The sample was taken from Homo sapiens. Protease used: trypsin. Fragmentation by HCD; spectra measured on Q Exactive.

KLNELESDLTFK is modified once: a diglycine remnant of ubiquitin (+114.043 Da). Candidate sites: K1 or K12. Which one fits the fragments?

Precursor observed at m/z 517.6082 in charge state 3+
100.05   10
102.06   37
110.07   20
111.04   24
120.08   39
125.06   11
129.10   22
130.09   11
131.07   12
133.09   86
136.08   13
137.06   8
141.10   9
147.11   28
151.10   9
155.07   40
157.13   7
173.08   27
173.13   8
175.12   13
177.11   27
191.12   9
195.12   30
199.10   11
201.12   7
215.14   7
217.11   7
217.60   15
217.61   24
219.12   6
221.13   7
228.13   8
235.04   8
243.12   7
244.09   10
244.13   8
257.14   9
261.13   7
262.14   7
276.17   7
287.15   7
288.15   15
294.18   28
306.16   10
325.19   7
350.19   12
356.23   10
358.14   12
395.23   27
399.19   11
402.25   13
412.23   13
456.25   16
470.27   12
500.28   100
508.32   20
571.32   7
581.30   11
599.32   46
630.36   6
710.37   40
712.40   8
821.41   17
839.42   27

The modification lies on K1, hence K(gg)LNELESDLTFK. Compatible with y1 at 147.11, y2 at 294.18 and b4 at 599.32: K1. Not compatible: K12.

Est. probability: 99%
Explained peaks: 147.11 (y1), 294.18 (y2), 395.23 (y3), 508.32 (y4), 710.37 (y6), 839.42 (y7), 356.23 (b2), 470.27 (b3), 599.32 (b4), 712.40 (b5), 129.10 (y1-H2O), 130.09 (y1-NH3), 276.17 (y2-H2O), 821.41 (y7-H2O), 581.30 (b4-H2O), 571.32 (a4), 102.06 (Imm-E), 120.08 (Imm-F)